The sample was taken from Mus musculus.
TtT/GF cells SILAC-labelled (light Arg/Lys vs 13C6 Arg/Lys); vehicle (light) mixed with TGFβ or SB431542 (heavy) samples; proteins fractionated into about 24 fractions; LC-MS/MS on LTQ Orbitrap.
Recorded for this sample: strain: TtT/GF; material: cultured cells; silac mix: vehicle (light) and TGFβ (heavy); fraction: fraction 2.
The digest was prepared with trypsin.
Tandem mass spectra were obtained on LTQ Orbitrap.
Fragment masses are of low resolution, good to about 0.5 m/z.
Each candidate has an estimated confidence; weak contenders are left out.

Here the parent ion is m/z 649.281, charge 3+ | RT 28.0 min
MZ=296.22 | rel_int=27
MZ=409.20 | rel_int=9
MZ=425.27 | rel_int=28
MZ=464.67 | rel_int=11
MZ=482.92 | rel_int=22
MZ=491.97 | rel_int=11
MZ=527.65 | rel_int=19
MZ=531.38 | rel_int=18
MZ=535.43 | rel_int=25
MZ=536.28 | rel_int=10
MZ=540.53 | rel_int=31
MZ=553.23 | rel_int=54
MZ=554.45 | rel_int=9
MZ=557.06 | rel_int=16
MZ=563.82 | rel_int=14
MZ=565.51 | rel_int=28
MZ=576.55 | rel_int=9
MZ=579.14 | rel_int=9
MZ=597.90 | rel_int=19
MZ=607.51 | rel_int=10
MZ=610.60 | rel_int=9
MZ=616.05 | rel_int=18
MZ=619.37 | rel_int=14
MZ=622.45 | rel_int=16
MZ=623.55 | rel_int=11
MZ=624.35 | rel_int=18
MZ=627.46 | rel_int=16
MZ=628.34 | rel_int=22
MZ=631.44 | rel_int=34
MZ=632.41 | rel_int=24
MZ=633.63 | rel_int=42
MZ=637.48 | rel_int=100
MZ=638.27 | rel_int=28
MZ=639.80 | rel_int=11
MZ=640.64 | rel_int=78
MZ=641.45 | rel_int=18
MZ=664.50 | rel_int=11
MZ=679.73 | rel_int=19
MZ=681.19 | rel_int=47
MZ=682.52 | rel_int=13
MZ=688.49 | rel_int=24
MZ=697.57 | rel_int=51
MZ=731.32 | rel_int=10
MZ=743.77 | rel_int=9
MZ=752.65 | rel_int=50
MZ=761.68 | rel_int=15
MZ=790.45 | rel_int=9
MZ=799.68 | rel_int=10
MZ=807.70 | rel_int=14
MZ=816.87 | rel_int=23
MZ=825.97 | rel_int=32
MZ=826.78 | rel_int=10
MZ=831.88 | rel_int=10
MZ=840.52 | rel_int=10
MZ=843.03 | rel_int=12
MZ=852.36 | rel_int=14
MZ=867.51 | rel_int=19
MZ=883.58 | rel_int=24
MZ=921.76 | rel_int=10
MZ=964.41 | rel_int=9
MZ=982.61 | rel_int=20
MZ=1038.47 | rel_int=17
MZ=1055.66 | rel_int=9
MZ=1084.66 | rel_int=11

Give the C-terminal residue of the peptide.
It is arginine (R).

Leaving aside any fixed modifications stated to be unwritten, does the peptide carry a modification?
Yes, report a heavy SILAC label on R16.

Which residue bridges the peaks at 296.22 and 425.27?
The difference is 129.05, which corresponds to glutamate (E), residue mass 129.04.

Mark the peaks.
- 296.22: y2
- 409.20: b7++
- 425.27: y3
- 482.92: b8++ or y8-H2O++
- 491.97: y8++
- 540.53: b9++
- 553.23: y4
- 565.51: y9++
- 597.90: b10++
- 616.05: y10++
- 633.63: b11++
- 681.19: y5
- 697.57: b12++
- 752.65: y6 or b13-H2O++
- 761.68: b13++
- 825.97: b14++
- 840.52: y14++
- 867.51: y7
- 883.58: b15++
- 964.41: b8
- 982.61: y8

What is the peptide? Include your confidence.
EHSQSFTFDDAQQEDR(+6) - near certain